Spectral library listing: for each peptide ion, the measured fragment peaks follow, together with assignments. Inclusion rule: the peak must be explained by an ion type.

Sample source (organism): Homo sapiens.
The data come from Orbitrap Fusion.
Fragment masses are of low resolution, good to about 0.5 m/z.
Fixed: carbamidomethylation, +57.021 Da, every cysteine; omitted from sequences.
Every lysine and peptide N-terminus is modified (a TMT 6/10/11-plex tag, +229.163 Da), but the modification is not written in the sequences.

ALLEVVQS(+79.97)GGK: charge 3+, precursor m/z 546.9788
280.21 17 y4-H3PO4++
344.07 10 y5-H3PO4++
376.20 16 y1+
377.29 3 y1+ isotope
378.13 32 b5++
384.20 9 y5-H2O++
393.12 100 y5++
427.59 37 b6++
433.27 27 y2+
434.42 8 y2+ isotope
442.70 29 y6++
490.25 56 y3+
492.00 18 b7++ or y7++
526.18 66 b8-H3PO4++
554.72 6 b9-H3PO4++
632.26 22 b10++
656.28 17 b4+
657.24 26 y4+
658.28 4 y4+ isotope
670.33 12 y10++
755.49 53 b5+
756.35 10 b5+ isotope
768.28 8 y5-NH3+
854.43 62 b6+
855.45 4 b6+ isotope
Confidence in the match: secure, 99%